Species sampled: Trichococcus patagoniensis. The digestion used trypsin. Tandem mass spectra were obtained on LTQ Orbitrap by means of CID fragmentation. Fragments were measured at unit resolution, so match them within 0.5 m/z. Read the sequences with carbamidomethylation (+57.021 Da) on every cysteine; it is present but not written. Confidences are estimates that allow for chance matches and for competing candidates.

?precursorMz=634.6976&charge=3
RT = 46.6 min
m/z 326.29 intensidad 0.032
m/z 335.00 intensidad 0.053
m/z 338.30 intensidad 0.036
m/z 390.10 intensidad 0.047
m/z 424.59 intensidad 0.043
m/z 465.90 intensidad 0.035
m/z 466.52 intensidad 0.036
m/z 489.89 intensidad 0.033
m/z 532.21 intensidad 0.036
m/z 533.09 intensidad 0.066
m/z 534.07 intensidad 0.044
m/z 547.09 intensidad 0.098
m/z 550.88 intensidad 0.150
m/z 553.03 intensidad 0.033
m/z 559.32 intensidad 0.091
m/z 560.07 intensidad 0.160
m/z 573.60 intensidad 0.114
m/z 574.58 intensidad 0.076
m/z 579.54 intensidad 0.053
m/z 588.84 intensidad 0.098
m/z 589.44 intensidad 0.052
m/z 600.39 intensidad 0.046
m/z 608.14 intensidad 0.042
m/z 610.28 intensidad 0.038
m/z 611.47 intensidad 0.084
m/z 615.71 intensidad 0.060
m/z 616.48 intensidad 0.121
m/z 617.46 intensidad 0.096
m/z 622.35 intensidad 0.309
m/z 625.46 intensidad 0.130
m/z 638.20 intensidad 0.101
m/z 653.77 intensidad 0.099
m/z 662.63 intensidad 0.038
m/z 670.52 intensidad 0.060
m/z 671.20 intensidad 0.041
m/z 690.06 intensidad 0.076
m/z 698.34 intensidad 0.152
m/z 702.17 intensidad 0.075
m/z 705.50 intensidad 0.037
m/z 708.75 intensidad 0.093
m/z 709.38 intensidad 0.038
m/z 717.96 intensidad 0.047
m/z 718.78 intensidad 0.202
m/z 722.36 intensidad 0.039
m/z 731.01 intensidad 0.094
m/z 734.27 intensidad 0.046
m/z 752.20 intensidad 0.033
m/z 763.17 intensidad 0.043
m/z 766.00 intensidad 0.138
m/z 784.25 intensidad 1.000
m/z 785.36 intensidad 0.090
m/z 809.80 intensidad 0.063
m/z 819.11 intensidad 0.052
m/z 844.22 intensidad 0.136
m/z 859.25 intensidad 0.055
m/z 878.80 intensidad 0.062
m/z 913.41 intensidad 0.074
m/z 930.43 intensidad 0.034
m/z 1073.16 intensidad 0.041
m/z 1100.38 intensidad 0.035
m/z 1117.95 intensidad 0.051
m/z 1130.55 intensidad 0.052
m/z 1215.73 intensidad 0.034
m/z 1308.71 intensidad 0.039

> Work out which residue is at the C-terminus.
That is lysine (K).

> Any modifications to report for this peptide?
The answer is no.

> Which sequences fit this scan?
LAKEATGLPIVTELMSTK, 0.99

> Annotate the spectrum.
[(560.07, "y(10)^2"), (616.48, "y(11)^2"), (731.01, "y(14)^2"), (573.60, "y(16)^3"), (547.09, "b(11)^2"), (662.63, "b(13)^2"), (718.78, "b(14)^2"), (550.88, "y(10)-H2O^2"), (588.84, "b(12)-H2O^2"), (653.77, "b(13)-H2O^2 or b(13)-NH3^2"), (784.25, "b(15)^2 or b(8)")]

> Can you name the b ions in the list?
b11, b13 and b14.

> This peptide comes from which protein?
3-deoxy-D-arabinoheptulosonate-7-phosphate synthase (C8U37_10596, A0A2T5IN00), residues 152 to 169.

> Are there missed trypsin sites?
Number missed: 1, directly after K3.